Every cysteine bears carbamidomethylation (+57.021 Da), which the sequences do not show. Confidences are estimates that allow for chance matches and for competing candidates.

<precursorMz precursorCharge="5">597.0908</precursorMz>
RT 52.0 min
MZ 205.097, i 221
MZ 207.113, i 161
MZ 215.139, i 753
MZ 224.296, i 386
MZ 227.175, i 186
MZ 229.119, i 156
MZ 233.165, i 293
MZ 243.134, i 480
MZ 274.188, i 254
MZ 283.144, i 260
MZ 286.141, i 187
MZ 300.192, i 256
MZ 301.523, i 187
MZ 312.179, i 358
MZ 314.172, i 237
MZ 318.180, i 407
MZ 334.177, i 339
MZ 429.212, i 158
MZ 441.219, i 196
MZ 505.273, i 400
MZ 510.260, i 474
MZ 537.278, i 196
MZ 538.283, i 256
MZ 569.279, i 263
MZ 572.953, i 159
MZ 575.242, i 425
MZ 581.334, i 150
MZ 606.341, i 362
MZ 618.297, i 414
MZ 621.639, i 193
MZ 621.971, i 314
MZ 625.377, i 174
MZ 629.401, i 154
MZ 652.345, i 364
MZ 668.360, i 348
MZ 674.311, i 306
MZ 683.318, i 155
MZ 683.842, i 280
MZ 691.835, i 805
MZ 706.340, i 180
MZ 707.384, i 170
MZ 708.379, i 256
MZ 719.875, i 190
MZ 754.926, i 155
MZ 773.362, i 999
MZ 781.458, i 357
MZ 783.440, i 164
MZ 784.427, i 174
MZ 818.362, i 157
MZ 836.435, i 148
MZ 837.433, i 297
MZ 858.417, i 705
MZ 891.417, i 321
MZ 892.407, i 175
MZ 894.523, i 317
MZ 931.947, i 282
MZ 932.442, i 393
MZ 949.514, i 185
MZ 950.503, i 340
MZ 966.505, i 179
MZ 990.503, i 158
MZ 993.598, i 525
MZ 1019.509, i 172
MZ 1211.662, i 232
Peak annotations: {"312.18": "y2", "441.22": "y3", "569.28": "y4", "706.34": "y5", "891.42": "y7", "1019.51": "y8", "510.26": "y8^2", "618.30": "y10^2", "691.84": "y11^2", "773.36": "y12^2", "858.42": "y14^2", "931.95": "y15^2", "621.64": "y15^3", "334.18": "b3", "683.32": "y11-NH3^2", "314.17": "int(AEL)", "318.18": "int(LFG)", "429.21": "int(DKGQ)", "621.97": "y15^3 13C", "932.44": "y15^2 13C"}
Best candidate: VAYAGTGGEAELFGLYFTDKGQHQEHR
Confidence: good
Modified residues: none
Error: +2.4 ppm
Precursor neutral mass: 2980.418 Da
Order taken from the database: V1-Y3, A4-L12, G14-L15, T18-D19, G21-Q22, H26-R27

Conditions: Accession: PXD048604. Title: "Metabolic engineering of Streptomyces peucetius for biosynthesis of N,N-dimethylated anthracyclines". Derived from Streptomyces peucetius subsp. caesius. The digest was prepared with trypsin. Spectra from Q Exactive HF, fragmentation method HCD.